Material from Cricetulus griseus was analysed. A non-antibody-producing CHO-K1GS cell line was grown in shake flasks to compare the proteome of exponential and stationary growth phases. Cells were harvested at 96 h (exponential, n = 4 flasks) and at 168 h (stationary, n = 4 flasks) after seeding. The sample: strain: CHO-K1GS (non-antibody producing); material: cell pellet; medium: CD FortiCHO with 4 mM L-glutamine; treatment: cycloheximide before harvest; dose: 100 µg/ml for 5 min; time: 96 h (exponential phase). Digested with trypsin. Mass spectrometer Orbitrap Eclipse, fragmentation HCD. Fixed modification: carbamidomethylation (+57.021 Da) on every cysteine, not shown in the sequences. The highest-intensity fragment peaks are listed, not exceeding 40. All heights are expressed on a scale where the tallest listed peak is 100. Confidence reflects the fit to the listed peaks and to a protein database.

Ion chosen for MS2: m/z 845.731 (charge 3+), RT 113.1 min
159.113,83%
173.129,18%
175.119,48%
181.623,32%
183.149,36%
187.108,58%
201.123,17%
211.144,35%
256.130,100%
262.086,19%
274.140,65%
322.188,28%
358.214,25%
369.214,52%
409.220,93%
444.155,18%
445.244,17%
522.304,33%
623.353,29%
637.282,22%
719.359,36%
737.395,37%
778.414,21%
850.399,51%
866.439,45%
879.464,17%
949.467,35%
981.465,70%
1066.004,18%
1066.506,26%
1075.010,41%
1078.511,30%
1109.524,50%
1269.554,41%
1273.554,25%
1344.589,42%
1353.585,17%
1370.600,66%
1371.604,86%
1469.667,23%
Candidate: CTQ[-17.0265]ALYHSSIEALEVMSDQELK 30%; alternatively other 70%
Precursor neutral mass: 2534.171 Da
Identified fragments: b2 262.086, b4 444.155, b11++ 637.282, y6 719.359, y7 850.399, y8 949.467, y17-NH3++ 981.465, y9 1078.511, b11 1273.554, b12 1344.589